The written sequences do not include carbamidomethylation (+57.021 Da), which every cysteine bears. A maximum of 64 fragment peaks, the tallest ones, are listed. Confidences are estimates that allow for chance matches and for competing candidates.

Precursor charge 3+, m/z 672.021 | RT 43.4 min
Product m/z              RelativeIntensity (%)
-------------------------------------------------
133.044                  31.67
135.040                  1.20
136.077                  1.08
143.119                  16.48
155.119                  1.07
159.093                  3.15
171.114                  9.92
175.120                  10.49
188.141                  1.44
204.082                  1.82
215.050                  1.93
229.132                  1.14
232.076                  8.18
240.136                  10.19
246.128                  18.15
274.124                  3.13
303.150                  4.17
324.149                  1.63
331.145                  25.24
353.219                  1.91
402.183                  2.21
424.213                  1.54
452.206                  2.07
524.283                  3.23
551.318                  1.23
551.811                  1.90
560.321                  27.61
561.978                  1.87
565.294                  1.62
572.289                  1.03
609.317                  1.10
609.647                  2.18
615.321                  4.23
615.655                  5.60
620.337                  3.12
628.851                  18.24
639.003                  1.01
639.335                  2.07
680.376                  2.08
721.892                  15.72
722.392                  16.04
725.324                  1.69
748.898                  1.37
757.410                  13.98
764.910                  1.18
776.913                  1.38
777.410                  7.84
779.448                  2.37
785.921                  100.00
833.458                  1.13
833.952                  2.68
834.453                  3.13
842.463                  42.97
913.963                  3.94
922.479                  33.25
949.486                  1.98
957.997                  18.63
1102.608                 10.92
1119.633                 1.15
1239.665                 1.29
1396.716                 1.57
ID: VACIGAWHPSRVSFTVAR (99%)
Molecular formula: C90H140N28O23S
Calculated monoisotopic mass: 2013.0367 Da
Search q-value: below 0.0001
Source protein: 60S ribosomal protein L3 (LOC113506956, A0A7E5WYP5)
Residues: 251-268
Protein's organism: Trichoplusia ni
Peaks accounted for:
175.120  y_1
680.376  y_6
779.448  y_7
1119.633  y_10
560.321  y_10++
628.851  y_11++
721.892  y_12++
757.410  y_13++
785.921  y_14++
842.463  y_15++
561.978  y_15+++
922.479  y_16++
615.321  y_16+++
957.997  y_17++
639.003  y_17+++
171.114  b_2
331.145  b_3
572.289  b_6
229.132  y_2-NH3
1102.608  y_10-NH3
551.318  y_10-H2O++
551.811  y_10-NH3++
1239.665  y_11-NH3
620.337  y_11-NH3++
748.898  y_13-NH3++
776.913  y_14-H2O++
777.410  y_14-NH3++
833.458  y_15-H2O++
833.952  y_15-NH3++
913.963  y_16-NH3++
949.486  y_17-NH3++
143.119  a_2
303.150  a_3
204.082  AC-CO internal
232.076  AC internal
246.128  CI-CO internal
274.124  CI internal
324.149  WH internal
402.183  ACIG internal
452.206  GAWH internal
133.044  immonium C(cam)
159.093  immonium W
615.655  y_16+++ iso1
639.335  y_17+++ iso1
722.392  y_12++ iso1
834.453  y_15-NH3++ iso1

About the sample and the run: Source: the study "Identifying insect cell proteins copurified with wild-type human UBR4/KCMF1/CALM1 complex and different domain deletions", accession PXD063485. Taxonomy: Trichoplusia ni. The sample: strain: High Five cells; material: purified recombinant human UBR4/KCMF1/CALM1 complex with copurified insect proteins; extract: HisTrap affinity and size-exclusion purification. Proteolysis: trypsin. Instrument used: Orbitrap Exploris 480. Fragmentation used: HCD.